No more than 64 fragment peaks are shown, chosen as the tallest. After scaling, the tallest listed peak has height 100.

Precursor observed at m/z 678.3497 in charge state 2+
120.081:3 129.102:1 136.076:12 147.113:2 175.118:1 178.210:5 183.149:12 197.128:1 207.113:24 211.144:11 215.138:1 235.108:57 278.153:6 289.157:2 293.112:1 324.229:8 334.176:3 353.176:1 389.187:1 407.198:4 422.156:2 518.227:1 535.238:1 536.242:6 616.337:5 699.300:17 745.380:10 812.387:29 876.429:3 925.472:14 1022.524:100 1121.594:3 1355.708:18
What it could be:
1. YAVPLLYEEMK	0.99
Formula: C64H98N12O18S
Error: +0.4 ppm
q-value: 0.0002
Source protein: Ras GTPase-activating-like protein IQGAP1 (LOC113496366, A0A7E5VSN3)
Organism: Trichoplusia ni
Annotation:
y1-H2O 129.10
immonium Y 136.08
y1 147.11
internal-PL-CO 183.15
internal-VP 197.13
a2 207.11
internal-PL 211.14
b2 235.11
y2 278.15
internal-YE 293.11
internal-PLL 324.23
b3 334.18
y3-H2O 389.19
y3 407.20
internal-YEE 422.16
y4-H2O 518.23
internal-LYEE 535.24
y4 536.24
internal-PLLYE 616.34
y5 699.30
internal-PLLYEE 745.38
y6 812.39
y7 925.47
y8 1022.52
y9 1121.59

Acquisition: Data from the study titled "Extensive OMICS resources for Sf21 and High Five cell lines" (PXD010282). Species in the dataset: Spodoptera frugiperda and Trichoplusia ni. The sample: strain: High Five; material: cells; extract: tryptic peptides, high pH reversed-phase prefractionated; method: MaxQuant Andromeda peak list, HCD FTMS. Enzymatic digestion was performed using trypsin. Peaks come from MaxQuant's processed lists, in which most multiply charged fragments are given as 1+.